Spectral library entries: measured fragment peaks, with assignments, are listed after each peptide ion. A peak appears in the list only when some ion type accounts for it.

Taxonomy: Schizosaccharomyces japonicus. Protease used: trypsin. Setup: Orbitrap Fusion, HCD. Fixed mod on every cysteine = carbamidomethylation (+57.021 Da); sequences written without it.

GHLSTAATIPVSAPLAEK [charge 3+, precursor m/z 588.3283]
911.520: 1.00 y9
721.363: 0.58 b8-H2O
715.399: 0.54 y7
456.263: 0.42 y9^2
739.374: 0.38 b8
557.329: 0.24 y5
834.448: 0.20 b9-H2O
638.326: 0.17 b7
814.469: 0.15 y8
567.288: 0.11 b6
169.133: 0.11 internal-PV-CO
852.458: 0.10 b9
361.185: 0.08 b8-H2O^2
628.366: 0.07 y6
197.128: 0.06 internal-PV
347.190: 0.04 y3
711.378: 0.04 a8
308.172: 0.04 b3
549.278: 0.03 b6-H2O
370.190: 0.03 b8^2
478.243: 0.03 b5-H2O
824.462: 0.03 a9
284.159: 0.02 internal-PVS
620.317: 0.02 b7-H2O
411.223: 0.02 internal-PLAE
447.258: 0.02 y9-H2O^2
893.508: 0.02 y9-H2O
496.250: 0.02 b5
417.725: 0.02 b9-H2O^2
195.087: 0.02 b2
355.198: 0.02 internal-PVSA
282.180: 0.02 internal-APL
395.206: 0.01 b4
276.156: 0.01 y2
Match probability: 0.99

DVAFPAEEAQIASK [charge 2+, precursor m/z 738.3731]
1043.535: 1.00 y10
286.139: 0.35 b3
522.272: 0.31 y10^2
215.102: 0.19 b2
595.805: 0.12 y11^2
946.484: 0.09 y9
187.107: 0.07 a2
875.449: 0.07 y8
626.277: 0.06 internal-PAEEAQ
617.364: 0.05 y6
746.403: 0.05 y7
1261.651: 0.05 y12
433.209: 0.04 b4
1190.616: 0.04 y11
120.080: 0.03 immonium F
305.179: 0.03 y3
Match probability: 0.99